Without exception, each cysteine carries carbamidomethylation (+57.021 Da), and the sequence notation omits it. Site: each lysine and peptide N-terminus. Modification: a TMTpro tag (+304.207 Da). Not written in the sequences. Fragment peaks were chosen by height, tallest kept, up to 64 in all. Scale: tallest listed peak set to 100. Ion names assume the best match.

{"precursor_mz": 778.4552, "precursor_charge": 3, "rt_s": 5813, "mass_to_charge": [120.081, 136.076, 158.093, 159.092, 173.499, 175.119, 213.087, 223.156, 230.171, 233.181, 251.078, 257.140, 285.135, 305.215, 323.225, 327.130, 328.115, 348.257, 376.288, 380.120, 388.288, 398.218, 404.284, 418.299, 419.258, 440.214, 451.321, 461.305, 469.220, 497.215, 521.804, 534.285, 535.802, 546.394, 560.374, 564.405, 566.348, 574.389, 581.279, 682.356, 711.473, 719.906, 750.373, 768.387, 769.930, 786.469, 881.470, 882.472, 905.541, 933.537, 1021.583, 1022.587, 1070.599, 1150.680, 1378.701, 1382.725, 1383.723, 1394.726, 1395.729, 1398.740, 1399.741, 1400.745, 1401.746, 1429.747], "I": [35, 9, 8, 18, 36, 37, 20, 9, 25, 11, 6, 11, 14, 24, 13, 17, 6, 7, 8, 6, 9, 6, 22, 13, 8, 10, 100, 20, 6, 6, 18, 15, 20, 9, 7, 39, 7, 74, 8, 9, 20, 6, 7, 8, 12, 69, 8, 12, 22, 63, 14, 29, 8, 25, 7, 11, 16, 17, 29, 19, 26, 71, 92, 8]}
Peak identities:
- 451.32: y(1)+ +K
- 564.41: y(2)+ +L
- 711.47: y(3)+ +F
- 1150.68: y(7)+
- 404.28: b(1)+ +V
- 461.31: b(2)+ +G
- 574.39: b(3)+ +L
- 786.47: b(5)+ +PD
- 933.54: b(6)+ +F
- 1070.60: b(7)+ +H
- 535.80: b(7)++
- 376.29: a(1)+
- 546.39: a(3)+
- 905.54: a(6)+
- 327.13: int. PDN
- 398.22: int. FHI
- 440.21: int. IPDN
- 497.22: int. PDFH
- 120.08: imm. F
- 305.22: tag ion
Putative IDs:
1. VGLPDFHIPDNLFLK: 99%
Molecular formula: C99[13C]14H175N21[15N]4O27
Calculated mass: 2332.3440 Da
Backbone bonds with an ion: 10 of 14
Protein: Apolipoprotein B-100 (Apob, Q7TMA5)
Protein positions: 1234-1248
Order taken from the database: P4-D5, P9-L12

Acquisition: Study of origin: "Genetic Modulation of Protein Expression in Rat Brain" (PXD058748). Material from Rattus norvegicus was analysed. The sample: material: whole brain. Digestion enzyme: trypsin. Tandem mass spectra were obtained on Orbitrap Fusion by means of HCD fragmentation.